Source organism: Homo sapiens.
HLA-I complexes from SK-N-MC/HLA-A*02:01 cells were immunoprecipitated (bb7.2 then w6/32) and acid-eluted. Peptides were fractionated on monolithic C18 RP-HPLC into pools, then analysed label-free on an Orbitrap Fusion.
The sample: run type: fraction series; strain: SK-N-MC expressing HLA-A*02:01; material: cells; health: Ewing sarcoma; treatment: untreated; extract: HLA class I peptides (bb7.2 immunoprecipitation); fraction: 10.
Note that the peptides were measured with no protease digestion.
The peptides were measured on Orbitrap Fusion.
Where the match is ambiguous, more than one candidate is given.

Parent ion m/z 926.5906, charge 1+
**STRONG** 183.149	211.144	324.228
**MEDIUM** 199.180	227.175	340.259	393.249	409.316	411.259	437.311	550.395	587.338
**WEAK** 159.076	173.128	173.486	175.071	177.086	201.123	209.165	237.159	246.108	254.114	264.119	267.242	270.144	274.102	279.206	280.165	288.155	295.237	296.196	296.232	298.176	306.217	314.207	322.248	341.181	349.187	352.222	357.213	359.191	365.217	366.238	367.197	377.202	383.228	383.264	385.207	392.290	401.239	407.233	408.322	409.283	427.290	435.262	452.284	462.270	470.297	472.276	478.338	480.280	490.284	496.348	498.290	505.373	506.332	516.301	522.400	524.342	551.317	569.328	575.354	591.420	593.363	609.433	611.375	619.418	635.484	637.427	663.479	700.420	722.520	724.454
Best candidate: LLLPILSSA (confidence 0.99)
Theoretical neutral mass: 925.5848 Da; Error: -1.6 ppm; Matched intensity: 55%; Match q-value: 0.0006; Organism: Homo sapiens; Measured neutral mass: 925.583 Da
Assigned peaks:
y2-H2O	159.08
y2	177.09
a2	199.18
b2	227.18
y3-H2O	246.11
y3	264.12
LSS-H2O internal	270.14
LSS internal	288.16
ILS-H2O internal	296.20
ILS internal	314.21
LLP internal	324.23
b3	340.26
y4-H2O	359.19
y4	377.20
ILSS internal	401.24
a4	409.32
PILS internal	411.26
b4	437.31
y5-H2O	472.28
y5	490.28
PILSS internal	498.29
a5	522.40
b5	550.40
y6-H2O	569.33
y6	587.34
a6	635.48
b6	663.48
y7	700.42